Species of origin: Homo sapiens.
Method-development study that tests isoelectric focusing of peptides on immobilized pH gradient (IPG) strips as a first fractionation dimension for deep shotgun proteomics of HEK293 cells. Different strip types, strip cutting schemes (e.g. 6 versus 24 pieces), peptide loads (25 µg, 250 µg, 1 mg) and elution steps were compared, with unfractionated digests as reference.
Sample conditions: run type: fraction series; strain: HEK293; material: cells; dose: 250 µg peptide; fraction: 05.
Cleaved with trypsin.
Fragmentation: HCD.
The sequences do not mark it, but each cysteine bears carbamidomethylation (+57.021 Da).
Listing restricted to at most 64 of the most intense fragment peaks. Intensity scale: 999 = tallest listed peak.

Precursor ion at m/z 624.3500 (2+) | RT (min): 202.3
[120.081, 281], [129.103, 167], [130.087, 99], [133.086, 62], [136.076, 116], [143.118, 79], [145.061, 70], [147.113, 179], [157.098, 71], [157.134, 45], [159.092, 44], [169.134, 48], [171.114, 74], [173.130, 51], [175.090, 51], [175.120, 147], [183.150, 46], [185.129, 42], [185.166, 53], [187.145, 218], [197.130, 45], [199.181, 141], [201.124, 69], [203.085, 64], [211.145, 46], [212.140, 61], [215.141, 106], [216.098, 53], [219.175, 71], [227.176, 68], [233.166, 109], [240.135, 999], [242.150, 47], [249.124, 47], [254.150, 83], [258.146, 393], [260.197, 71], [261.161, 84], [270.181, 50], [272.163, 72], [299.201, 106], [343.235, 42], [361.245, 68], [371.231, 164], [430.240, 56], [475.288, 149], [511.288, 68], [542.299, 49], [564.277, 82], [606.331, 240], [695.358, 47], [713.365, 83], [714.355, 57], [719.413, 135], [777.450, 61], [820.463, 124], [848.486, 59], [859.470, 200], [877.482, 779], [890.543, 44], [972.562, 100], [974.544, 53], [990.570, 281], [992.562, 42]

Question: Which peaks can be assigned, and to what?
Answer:
y1-H2O 129.103
y1-NH3 130.087
int LG-CO 143.118
b1 145.061
y1 147.113
int LG 171.114
int TI-CO 187.145
int TI-H2O 197.130
int IL-CO 199.181
int TI 215.141
int NT 216.098
int IL 227.176
b2-H2O 240.135
int LGT-H2O 254.150
b2 258.146
y2 260.197
int LGT 272.163
a3 343.235
y3 361.245
b3 371.231
y8-H2O++ 430.240
y4 475.288
b5-H2O 511.288
y5 606.331
y6 719.413
y7 820.463
y8-H2O 859.470
y8 877.482
y9-H2O 972.562
y9 990.570

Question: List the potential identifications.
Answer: [+43.0058]-TILGTIMNTIK
Assignment confidence: probable, 90%

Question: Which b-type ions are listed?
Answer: b1, b2 and b3.

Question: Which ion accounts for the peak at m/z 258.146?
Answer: The peak at m/z 258.146 is assigned to b2, which represents the first 2 residues (TI), charge 1+.

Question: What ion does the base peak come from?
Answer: Ion b2-H2O is the peak at m/z 240.135: the first 2 residues (TI), charge 1+ after loss of water.